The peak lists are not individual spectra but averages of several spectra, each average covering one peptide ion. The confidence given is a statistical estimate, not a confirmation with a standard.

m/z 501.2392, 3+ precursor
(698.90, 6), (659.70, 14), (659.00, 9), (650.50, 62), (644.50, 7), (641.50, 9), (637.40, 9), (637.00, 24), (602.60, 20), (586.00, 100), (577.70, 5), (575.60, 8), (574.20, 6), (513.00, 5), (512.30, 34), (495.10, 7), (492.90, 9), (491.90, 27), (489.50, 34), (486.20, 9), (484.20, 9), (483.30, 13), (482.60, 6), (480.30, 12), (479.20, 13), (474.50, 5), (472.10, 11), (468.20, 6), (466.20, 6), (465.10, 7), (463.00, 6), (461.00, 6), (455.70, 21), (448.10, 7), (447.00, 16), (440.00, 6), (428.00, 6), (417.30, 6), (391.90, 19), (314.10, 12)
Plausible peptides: {"DSEFLQHLDQNR": 0.99}
Modifications: none; Chemical formula: C63H96N20O23; Calculated mass: 1500.6957 Da; Share of listed intensity explained: 47%; Cleavages seen: 7 of 11; Protein's organism: Schizosaccharomyces pombe; Order taken from the database: D1-S2, H7-L8, Q10-R12
Peak identities: 314.10 -> b3-H2O, 391.90 -> y6++, 417.30 -> y3, 455.70 -> y7++, 479.20 -> b4, 486.20 -> b8++, 512.30 -> y8++, 574.20 -> b5-H2O, 586.00 -> y9++, 650.50 -> y10++

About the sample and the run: In terms of species, the sample is from Schizosaccharomyces pombe. Spectra were acquired by CID fragmentation. Low-resolution MS/MS; allow 0.5 m/z on fragment masses.